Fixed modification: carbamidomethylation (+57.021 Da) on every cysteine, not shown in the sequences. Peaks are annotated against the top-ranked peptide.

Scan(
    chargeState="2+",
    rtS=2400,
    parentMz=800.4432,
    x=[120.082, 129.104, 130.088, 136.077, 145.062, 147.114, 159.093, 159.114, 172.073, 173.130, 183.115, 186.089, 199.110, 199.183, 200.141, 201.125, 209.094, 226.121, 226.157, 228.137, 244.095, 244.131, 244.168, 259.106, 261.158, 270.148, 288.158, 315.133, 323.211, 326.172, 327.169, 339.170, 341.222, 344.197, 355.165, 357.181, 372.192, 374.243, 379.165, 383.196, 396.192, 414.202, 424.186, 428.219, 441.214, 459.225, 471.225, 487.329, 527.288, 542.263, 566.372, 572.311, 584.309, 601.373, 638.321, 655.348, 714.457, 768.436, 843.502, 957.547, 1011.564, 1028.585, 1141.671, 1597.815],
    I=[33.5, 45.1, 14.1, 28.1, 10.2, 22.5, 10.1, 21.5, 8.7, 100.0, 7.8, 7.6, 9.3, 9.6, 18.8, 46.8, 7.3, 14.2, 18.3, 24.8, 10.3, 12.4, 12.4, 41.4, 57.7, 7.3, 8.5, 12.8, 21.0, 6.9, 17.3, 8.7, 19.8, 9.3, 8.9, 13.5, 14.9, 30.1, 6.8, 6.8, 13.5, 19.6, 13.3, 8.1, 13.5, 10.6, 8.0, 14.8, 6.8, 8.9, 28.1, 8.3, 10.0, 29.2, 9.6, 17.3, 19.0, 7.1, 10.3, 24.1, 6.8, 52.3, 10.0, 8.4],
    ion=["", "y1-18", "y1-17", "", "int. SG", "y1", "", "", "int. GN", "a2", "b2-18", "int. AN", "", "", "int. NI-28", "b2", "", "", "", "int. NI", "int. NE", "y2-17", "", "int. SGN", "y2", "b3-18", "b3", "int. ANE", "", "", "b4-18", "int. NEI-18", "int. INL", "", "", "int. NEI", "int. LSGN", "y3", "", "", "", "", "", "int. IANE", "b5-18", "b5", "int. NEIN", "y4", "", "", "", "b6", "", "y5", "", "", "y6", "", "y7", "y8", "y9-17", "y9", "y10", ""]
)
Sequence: SLSGNIANEINLINK [90%]
PTMs: none
Calculated monoisotopic mass: 1598.8628 Da
Matched intensity: 68%
Cleavages seen: 12 of 14
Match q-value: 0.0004
From protein: Ring-infected erythrocyte surface antigen (PF3D7_1149200, Q8IHN1)
Protein's organism: Plasmodium falciparum
Measured neutral mass: 1598.872 Da
Order not shown by the fragments: S1-L2, G4-N5

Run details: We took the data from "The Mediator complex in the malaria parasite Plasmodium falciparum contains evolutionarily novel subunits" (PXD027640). Organism of origin: Plasmodium falciparum 3D7. Sample conditions: strain: 3D7; genotype: PfMed31 HA-tagged; treatment: bait: PfMed31-HA. Proteolysis: trypsin. Analysis was carried out on Q Exactive.